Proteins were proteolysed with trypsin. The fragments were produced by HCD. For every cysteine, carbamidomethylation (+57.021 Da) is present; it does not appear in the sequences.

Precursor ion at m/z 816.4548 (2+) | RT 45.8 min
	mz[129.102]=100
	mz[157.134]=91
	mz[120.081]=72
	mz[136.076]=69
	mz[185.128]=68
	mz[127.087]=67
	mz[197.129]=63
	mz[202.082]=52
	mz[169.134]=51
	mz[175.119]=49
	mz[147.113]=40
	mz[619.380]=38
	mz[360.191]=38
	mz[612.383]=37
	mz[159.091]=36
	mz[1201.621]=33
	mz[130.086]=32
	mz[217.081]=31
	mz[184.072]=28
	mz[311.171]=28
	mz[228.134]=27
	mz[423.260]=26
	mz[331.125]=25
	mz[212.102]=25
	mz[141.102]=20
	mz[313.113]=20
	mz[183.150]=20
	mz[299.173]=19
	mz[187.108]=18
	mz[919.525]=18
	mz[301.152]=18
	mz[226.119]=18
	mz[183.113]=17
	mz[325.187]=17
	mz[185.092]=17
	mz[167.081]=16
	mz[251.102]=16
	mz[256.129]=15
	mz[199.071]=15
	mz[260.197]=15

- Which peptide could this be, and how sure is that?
  ALNSEVVSVNPVYLK
Confidence: 99%

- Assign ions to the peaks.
  129.102 = y1-18 | 130.086 = y1-17 | 136.076 = immonium Y | 147.113 = y1 | 157.134 = a2 | 185.128 = b2 | 260.197 = y2 | 299.173 = b3 | 301.152 = internal SVN | 311.171 = internal VNP | 313.113 = internal NSE-18 | 331.125 = internal NSE | 360.191 = internal PVY | 423.260 = y3 | 619.380 = y5 | 919.525 = y8

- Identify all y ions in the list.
  y1, y2, y3, y5 and y8.

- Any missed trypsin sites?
  Count: 0.

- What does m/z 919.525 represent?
  m/z: 919.525 | Ion: y8 | Description: the last 8 residues (SVNPVYLK), charge 1+

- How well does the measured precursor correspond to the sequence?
  Taking 816.4538 as the calculated m/z, the error equals +1.2 ppm.